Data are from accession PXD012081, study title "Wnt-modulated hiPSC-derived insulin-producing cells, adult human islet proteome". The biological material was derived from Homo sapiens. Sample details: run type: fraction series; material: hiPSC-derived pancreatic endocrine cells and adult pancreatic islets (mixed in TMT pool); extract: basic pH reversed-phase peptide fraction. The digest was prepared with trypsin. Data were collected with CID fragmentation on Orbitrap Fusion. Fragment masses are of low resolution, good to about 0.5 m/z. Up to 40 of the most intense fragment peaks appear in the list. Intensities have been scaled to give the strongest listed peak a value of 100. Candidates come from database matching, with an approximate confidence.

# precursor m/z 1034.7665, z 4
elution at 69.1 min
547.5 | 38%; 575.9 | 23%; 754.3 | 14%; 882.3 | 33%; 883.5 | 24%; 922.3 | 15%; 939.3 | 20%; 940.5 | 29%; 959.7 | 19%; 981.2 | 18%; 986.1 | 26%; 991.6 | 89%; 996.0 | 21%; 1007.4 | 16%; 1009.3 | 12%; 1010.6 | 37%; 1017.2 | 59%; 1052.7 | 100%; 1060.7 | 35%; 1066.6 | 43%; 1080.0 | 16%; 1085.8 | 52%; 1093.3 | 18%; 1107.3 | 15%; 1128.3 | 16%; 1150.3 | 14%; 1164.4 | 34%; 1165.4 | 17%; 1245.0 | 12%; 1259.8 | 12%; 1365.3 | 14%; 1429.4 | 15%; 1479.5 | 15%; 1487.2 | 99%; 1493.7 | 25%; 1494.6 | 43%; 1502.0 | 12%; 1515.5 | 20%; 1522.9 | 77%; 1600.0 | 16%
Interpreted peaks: y11++ = 547.5 | y12++ = 575.9 | b6 = 754.3 | b7 = 882.3 | b8-NH3 = 922.3 | b8 = 939.3 | y29+++ = 991.6 | y30+++ = 1010.6 | y22++ = 1017.2 | b18++ = 1052.7 | y32+++ = 1066.6 | y33+++ = 1085.8 | y11 = 1093.3 | b10 = 1107.3 | y34+++ = 1128.3 | y12 = 1150.3 | b11 = 1164.4 | b11 M+1 = 1165.4 | b22++ = 1245.0 | b25++ = 1365.3 | b27++ or y28-H2O++ = 1429.4 | b28++ = 1493.7 | y16 = 1494.6 | y30++ = 1515.5
Proposed peptide: [+229.1629]-AGEPGLQGPAGPP[+15.9949]GEK[+229.1629]GEPGDDGPSGAEGPP[+15.9949]GPQGLAGQR
Chance of being right: 0.30
Other candidates: -
Neutral mass: 4135.037 Da